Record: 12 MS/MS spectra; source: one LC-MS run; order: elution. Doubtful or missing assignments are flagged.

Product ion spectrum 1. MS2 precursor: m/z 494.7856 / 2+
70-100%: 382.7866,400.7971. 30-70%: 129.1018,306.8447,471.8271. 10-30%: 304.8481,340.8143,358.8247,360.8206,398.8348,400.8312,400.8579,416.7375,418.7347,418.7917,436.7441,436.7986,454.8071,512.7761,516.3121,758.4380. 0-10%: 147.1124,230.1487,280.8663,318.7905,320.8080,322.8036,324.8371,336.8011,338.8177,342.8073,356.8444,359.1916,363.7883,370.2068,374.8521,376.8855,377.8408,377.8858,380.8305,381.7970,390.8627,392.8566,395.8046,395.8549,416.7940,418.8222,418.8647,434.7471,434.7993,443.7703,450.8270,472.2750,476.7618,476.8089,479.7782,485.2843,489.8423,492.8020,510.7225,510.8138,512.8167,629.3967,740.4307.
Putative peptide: unknown

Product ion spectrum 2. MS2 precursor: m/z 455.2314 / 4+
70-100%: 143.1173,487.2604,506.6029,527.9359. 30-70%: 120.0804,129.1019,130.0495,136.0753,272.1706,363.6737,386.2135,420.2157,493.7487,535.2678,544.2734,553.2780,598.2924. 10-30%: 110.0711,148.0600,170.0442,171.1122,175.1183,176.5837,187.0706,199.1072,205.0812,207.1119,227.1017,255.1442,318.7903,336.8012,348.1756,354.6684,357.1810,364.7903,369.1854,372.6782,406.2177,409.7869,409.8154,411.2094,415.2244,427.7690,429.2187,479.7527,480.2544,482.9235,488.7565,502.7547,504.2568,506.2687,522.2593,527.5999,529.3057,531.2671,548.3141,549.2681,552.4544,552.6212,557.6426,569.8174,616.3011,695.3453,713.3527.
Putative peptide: EPHRHSIFTPETNPR
P(correct): 0.99
Modifications: none; Elemental formula: C79H120N26O24; Backbone bonds with an ion: 10 of 14; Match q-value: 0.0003; Protein's organism: Homo sapiens; Order taken from the database: E1-P2, H3-S6
Interpreted peaks: 487.2604 [y(4)], 272.1706 [y(2)], 544.2734 [b(9)-H2O^2+], 363.6737 [b(6)-H2O^2+], 420.2157 [b(7)-H2O^2+], 598.2924 [y(5)-H2O], 493.7487 [b(8)-H2O^2+], 386.2135 [y(3)], 553.2780 [b(9)^2+], 120.0804 [Imm-F], 502.7547 [b(8)^2+], 110.0711 [Imm-H], 175.1183 [y(1)], 255.1442 [y(2)-NH3], 227.1017 [b(2)], 616.3011 [y(5)], 713.3527 [y(6)], 348.1756 [y(6)-H2O^2+], 429.2187 [b(7)^2+], 199.1072 [a(2)], 695.3453 [y(6)-H2O], 357.1810 [y(6)^2+], 372.6782 [b(6)^2+], 531.2671 [y(13)^3+], 369.1854 [b(9)^3+]

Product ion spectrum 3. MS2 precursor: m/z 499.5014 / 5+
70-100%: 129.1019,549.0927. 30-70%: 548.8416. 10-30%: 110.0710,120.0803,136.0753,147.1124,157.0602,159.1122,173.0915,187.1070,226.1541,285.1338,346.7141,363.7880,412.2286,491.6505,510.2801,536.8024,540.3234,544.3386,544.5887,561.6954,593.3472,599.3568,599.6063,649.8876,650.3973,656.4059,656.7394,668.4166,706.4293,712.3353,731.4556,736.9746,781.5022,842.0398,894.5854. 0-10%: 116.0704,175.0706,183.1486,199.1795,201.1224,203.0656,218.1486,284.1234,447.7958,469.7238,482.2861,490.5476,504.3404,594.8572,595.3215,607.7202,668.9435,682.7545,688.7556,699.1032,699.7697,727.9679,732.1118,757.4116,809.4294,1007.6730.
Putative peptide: VSDPKFHPLHSKIIIIKKGHAK
P(correct): 0.99
Modifications: none; Elemental formula: C117H193N33O27; Backbone bonds with an ion: 14 of 21; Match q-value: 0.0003; Protein's organism: Homo sapiens; Order taken from the database: V1-S2, F6-H7, P8-L9, H10-I13, G19-H20
Interpreted peaks: 129.1019 [y(1)-H2O], 842.0398 [y(15)^2+], 540.3234 [y(5)], 110.0710 [Imm-H], 668.4166 [y(6)], 561.6954 [y(15)^3+], 781.5022 [y(7)], 187.1070 [b(2)], 736.9746 [y(13)^2+], 656.7394 [y(17)^3+ isotope], 412.2286 [y(4)], 159.1122 [a(2)], 510.2801 [internal PKFH], 894.5854 [y(8)], 120.0803 [Imm-F], 491.6505 [y(13)^3+], 656.4059 [y(17)^3+], 731.4556 [y(19)^3+], 147.1124 [y(1)], 284.1234 [b(3)-H2O], 447.7958 [y(8)^2+], 699.1032 [y(18)^3+], 727.9679 [y(13)-H2O^2+], 504.3404 [y(9)^2+], 1007.6730 [y(9)], 201.1224 [y(2)-NH3], 218.1486 [y(2)]

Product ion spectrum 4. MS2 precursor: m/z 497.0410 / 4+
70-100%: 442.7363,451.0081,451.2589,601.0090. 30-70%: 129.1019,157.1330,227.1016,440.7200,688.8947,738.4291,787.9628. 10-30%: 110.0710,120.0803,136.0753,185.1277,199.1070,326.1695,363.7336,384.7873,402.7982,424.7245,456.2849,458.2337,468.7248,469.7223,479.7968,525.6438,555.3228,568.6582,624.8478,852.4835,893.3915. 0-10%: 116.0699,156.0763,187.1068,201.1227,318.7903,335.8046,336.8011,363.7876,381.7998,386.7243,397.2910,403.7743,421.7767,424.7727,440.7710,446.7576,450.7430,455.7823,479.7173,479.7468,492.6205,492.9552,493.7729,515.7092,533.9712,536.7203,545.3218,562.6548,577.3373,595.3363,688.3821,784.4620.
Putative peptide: ALPEVVKSQRPLQRQVH
P(correct): 0.90
Modifications: none; Elemental formula: C87H149N29O24; Backbone bonds with an ion: 7 of 16; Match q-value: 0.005; Protein's organism: Homo sapiens; Order taken from the database: A1-L2, S8-V16
Interpreted peaks: 601.0090 [y(15)^3+], 451.0081 [y(15)^4+], 451.2589 [y(15)^4+ isotope], 157.1330 [a(2)], 787.9628 [y(13)^2+], 738.4291 [y(12)^2+], 688.8947 [y(11)^2+], 568.6582 [y(14)^3+], 624.8478 [y(10)^2+], 852.4835 [y(14)^2+], 525.6438 [y(13)^3+], 110.0710 [Imm-H], 185.1277 [b(2)], 326.1695 [internal PEV], 156.0763 [y(1)], 492.9552 [y(12)^3+ isotope], 492.6205 [y(12)^3+]

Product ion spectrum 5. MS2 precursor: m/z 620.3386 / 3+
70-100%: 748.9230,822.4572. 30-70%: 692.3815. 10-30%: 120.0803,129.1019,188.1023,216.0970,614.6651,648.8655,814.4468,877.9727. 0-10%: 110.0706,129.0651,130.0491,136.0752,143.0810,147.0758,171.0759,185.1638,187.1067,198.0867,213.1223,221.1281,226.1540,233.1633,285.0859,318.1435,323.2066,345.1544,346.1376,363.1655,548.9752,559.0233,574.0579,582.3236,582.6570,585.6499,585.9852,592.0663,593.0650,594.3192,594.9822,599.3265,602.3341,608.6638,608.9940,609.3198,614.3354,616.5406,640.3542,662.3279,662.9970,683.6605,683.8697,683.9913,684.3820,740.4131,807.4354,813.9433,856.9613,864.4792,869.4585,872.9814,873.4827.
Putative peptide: NTFISPQQRWRAKVQ
P(correct): 0.99
Modifications: none; Elemental formula: C83H131N27O22; Backbone bonds with an ion: 7 of 14; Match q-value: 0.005; Protein's organism: Homo sapiens; Order taken from the database: P6-K13
Interpreted peaks: 822.4572 [y(13)^2+], 748.9230 [y(12)^2+], 692.3815 [y(11)^2+], 188.1023 [a(2)], 216.0970 [b(2)], 648.8655 [y(10)^2+], 120.0803 [Imm-F], 614.6651 [precursor-NH3^3+], 814.4468 [y(13)-NH3^2+ isotope], 873.4827 [y(14)^2+ isotope], 740.4131 [y(12)-NH3^2+], 363.1655 [b(3)], 345.1544 [b(3)-H2O], 198.0867 [b(2)-H2O], 683.8697 [y(11)-NH3^2+], 872.9814 [y(14)^2+], 813.9433 [y(13)-NH3^2+], 640.3542 [y(10)-NH3^2+], 582.6570 [y(14)^3+ isotope], 614.3354 [precursor-H2O^3+], 147.0758 [y(1)], 807.4354 [b(13)^2+], 130.0491 [y(1)-NH3], 129.0651 [y(1)-H2O], 582.3236 [y(14)^3+], 856.9613 [b(14)^2+], 346.1376 [b(3)-NH3]

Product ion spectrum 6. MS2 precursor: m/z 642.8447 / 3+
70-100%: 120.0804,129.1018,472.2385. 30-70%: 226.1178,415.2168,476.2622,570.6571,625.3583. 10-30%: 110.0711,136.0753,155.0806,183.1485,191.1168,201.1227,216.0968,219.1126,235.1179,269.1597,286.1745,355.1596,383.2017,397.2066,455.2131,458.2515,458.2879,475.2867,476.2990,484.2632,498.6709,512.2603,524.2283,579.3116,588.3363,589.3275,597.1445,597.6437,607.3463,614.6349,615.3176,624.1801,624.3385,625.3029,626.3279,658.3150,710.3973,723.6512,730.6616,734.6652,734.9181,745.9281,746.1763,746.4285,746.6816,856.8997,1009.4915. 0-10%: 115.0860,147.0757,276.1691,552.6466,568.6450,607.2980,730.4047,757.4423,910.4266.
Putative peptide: unassigned

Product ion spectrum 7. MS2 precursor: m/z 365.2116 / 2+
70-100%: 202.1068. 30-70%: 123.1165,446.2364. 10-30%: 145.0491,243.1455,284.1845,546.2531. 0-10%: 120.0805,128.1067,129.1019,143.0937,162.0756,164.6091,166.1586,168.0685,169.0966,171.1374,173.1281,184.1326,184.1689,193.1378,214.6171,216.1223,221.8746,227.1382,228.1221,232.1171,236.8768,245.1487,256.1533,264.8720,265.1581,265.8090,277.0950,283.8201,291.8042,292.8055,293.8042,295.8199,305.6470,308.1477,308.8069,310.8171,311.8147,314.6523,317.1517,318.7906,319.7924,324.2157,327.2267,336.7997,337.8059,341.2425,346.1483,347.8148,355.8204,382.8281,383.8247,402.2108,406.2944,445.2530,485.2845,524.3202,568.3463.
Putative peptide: no confident match

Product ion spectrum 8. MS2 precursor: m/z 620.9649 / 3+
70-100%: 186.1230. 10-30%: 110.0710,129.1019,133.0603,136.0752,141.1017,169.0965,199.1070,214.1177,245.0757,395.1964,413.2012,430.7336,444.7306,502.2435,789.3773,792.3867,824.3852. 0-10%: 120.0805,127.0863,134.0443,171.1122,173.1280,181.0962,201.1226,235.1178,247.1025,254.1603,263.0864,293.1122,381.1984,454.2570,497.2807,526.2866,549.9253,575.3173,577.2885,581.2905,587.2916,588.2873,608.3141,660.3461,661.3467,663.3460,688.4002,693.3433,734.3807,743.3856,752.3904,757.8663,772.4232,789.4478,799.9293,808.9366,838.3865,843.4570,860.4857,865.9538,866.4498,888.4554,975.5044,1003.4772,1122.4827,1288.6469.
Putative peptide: NVPTVDIHM[+15.9949]KQVGYED
P(correct): 0.90
Modifications: oxidation on M9; Elemental formula: C80H125N21O28S; Backbone bonds with an ion: 5 of 15; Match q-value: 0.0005; Protein's organism: Homo sapiens; Order taken from the database: N1-V2, P3-I7, H8-M9, K10-Y14
Interpreted peaks: 186.1230 [a(2)], 136.0752 [Imm-Y], 824.3852 [y(14)^2+], 413.2012 [internal PTVD], 110.0710 [Imm-H], 214.1177 [b(2)], 792.3867 [y(14)-CH4SO^2+], 245.0757 [y(2)-H2O], 263.0864 [y(2)], 549.9253 [y(14)^3+], 663.3460 [internal PTVDIH], 1122.4827 [y(9)], 526.2866 [internal PTVDI], 838.3865 [y(7)], 134.0443 [y(1)]
Probably co-isolated: RPKDYEVDATLKSLNN [z=3] - 133.0603 [y(1)], 247.1025 [y(2)], 254.1603 [b(2)], 497.2807 [b(4)], 660.3461 [b(5)], 688.4002 [y(6)], 789.4478 [y(7)], 860.4857 [y(8)], 888.4554 [b(7)], 975.5044 [y(9)], 1003.4772 [b(8)], 1288.6469 [b(11)]

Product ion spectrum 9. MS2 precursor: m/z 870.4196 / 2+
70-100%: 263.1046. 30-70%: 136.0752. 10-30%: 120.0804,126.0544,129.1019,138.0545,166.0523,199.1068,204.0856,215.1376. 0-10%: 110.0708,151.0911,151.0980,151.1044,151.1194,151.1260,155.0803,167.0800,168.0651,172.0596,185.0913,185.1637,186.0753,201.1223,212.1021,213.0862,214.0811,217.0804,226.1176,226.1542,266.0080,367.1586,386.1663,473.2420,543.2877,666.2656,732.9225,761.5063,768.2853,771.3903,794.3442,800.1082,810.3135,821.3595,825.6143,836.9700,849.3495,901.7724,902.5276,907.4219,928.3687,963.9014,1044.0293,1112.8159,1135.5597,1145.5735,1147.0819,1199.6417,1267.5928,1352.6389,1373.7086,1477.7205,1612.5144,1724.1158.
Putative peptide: NDKSYWLSTTAPLPM[+15.9949]
P(correct): 0.90
Modifications: oxidation on M15; Elemental formula: C78H118N18O25S; Backbone bonds with an ion: 5 of 14; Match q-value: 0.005; Order taken from the database: N1-W6, S8-A11, P12-L13
Interpreted peaks: 263.1046 [y(2)], 136.0752 [Imm-Y], 199.1068 [y(2)-CH4SO], 166.0523 [y(1)], 473.2420 [y(4)], 1267.5928 [b(11)], 1477.7205 [b(13)], 794.3442 [b(6)], 907.4219 [b(7)]

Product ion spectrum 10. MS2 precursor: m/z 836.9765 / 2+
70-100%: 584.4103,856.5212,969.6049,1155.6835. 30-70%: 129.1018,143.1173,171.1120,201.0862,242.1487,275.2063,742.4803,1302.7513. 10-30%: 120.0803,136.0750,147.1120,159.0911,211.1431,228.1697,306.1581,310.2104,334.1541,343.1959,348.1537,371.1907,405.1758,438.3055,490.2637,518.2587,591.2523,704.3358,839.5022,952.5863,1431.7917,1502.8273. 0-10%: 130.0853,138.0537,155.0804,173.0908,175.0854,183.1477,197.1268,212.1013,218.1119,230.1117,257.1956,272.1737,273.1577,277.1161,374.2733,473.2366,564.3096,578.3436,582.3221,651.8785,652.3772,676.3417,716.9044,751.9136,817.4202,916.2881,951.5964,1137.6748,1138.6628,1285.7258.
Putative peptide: GIAEFWINGTPLVKK
P(correct): 0.99
Modifications: none; Elemental formula: C80H125N19O20; Backbone bonds with an ion: 11 of 14; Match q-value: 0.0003; Protein's organism: Homo sapiens; Order taken from the database: G1-I2, G9-T10, P11-L12
Interpreted peaks: 856.5212 [y(8)], 584.4103 [y(5)], 969.6049 [y(9)], 1155.6835 [y(10)], 242.1487 [b(3)], 143.1173 [a(2)], 171.1120 [b(2)], 201.0862 [internal AE], 1302.7513 [y(11)], 275.2063 [y(2)], 129.1018 [y(1)-H2O], 742.4803 [y(7)], 159.0911 [Imm-W], 371.1907 [b(4)], 120.0803 [Imm-F], 348.1537 [internal AEF], 704.3358 [b(6)], 334.1541 [internal FW], 490.2637 [a(5)], 438.3055 [internal PLVK], 310.2104 [internal PLV], 211.1431 [internal PL], 343.1959 [a(4)], 839.5022 [y(8)-NH3], 1431.7917 [y(12)], 228.1697 [internal VK], 147.1120 [y(1)], 952.5863 [y(9)-NH3], 306.1581 [internal FW-CO], 518.2587 [b(5)], 1502.8273 [y(13)], 652.3772 [y(11)^2+ isotope], 183.1477 [internal PL-CO], 374.2733 [y(3)], 817.4202 [b(7)], 173.0908 [internal AE-CO], 1285.7258 [y(11)-NH3], 676.3417 [a(6)], 257.1956 [y(2)-H2O], 1137.6748 [y(10)-H2O], 651.8785 [y(11)^2+], 751.9136 [y(13)^2+], 1138.6628 [y(10)-NH3], 578.3436 [y(10)^2+], 130.0853 [y(1)-NH3], 277.1161 [internal EF], 951.5964 [y(9)-H2O]

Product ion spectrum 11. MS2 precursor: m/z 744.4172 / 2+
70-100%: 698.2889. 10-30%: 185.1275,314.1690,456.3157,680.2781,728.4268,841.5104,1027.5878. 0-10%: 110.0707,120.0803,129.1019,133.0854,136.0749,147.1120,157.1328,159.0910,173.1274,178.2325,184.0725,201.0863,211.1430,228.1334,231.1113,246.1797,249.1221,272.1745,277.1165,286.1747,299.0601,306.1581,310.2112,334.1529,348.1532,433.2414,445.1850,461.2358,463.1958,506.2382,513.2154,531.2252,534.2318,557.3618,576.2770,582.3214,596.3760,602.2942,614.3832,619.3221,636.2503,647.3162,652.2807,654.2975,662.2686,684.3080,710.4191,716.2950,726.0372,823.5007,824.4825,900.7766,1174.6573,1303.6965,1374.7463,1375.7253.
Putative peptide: IAEFWINGTPLVK
P(correct): 0.99
Modifications: none; Elemental formula: C72H110N16O18; Backbone bonds with an ion: 11 of 12; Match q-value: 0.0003; Protein's organism: Homo sapiens; Order taken from the database: P10-L11
Interpreted peaks: 456.3157 [y(4)], 728.4268 [y(7)], 841.5104 [y(8)], 185.1275 [b(2)], 1027.5878 [y(9)], 314.1690 [b(3)], 157.1328 [a(2)], 1174.6573 [y(10)], 159.0910 [Imm-W], 120.0803 [Imm-F], 614.3832 [y(6)], 129.1019 [y(1)-H2O], 348.1532 [internal AEF], 201.0863 [internal AE], 334.1529 [internal FW], 647.3162 [b(5)], 619.3221 [a(5)], 246.1797 [y(2)], 211.1430 [internal PL], 1303.6965 [y(11)], 463.1958 [internal EFW], 310.2112 [internal PLV], 147.1120 [y(1)], 1374.7463 [y(12)], 461.2358 [b(4)], 306.1581 [internal FW-CO], 534.2318 [internal AEFW], 277.1165 [internal EF], 249.1221 [internal EF-CO], 445.1850 [internal EFW-H2O], 710.4191 [y(7)-H2O], 824.4825 [y(8)-NH3], 557.3618 [y(5)], 286.1747 [a(3)], 433.2414 [a(4)], 576.2770 [internal EFWI], 596.3760 [y(6)-H2O], 823.5007 [y(8)-H2O], 228.1334 [internal IN]

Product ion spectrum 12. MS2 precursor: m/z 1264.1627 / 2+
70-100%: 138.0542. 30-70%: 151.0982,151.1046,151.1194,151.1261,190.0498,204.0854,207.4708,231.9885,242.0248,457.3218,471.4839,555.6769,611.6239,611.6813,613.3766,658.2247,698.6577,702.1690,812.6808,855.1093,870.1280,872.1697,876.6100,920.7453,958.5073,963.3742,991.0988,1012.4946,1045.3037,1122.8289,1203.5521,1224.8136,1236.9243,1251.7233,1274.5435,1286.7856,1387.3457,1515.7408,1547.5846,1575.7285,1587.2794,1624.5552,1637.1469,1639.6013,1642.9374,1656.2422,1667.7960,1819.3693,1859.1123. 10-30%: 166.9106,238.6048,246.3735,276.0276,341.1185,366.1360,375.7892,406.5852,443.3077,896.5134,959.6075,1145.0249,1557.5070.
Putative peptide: not identified

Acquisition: Sample origin: Homo sapiens. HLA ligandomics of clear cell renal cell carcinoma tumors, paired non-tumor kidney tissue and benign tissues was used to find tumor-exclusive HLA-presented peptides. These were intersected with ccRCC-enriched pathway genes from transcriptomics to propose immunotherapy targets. The sample: material: tumor tissue; clinical group: clear cell renal cell carcinoma; extract: HLA class II peptides (Tü39 and L243 immunoprecipitation). No protease step here; the peptides were measured undigested. Instrument: LTQ Orbitrap, HCD.